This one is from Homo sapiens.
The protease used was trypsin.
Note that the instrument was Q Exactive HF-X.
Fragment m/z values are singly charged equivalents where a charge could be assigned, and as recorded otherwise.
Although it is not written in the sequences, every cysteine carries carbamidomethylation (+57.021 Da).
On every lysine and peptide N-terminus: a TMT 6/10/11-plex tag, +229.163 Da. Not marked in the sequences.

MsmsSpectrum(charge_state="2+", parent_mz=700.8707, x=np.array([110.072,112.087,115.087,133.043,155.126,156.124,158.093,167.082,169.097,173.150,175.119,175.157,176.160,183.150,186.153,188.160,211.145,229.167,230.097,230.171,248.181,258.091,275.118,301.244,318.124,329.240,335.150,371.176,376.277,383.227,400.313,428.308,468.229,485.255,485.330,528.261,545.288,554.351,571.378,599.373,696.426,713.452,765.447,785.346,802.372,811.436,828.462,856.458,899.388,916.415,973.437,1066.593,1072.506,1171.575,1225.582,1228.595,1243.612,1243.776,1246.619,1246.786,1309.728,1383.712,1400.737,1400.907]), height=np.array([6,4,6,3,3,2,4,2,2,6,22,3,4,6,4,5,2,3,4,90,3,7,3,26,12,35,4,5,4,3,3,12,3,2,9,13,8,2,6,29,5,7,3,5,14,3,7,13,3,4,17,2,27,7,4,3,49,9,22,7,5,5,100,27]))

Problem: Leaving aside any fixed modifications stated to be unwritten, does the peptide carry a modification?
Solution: No reportable modification.

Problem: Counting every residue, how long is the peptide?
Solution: It contains 10 residues.

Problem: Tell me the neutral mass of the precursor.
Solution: From (m/z − 1.00728) × 2 we get 1399.727 Da.

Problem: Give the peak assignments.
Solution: 175.119 is y1, 335.150 is y2, 545.288 is y4, 802.372 is y6, 916.415 is y7, 973.437 is y8, 1072.506 is y9, 329.240 is b1, 428.308 is b2, 485.330 is b3, 599.373 is b4, 696.426 is b5, 856.458 is b6, 1066.593 is b8, 158.093 is y1-17, 318.124 is y2-17, 528.261 is y4-17, 785.346 is y6-17, 899.388 is y7-17, 301.244 is a1, 400.313 is a2, 571.378 is a4, 828.462 is a6, 1400.737 is parent, 371.176 is internal CPI, 468.229 is internal PCPI, 112.087 is imm. R-17, 133.043 is imm. C(cam), 230.171 is whole tag

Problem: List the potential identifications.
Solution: VVGNPCPICR - 99%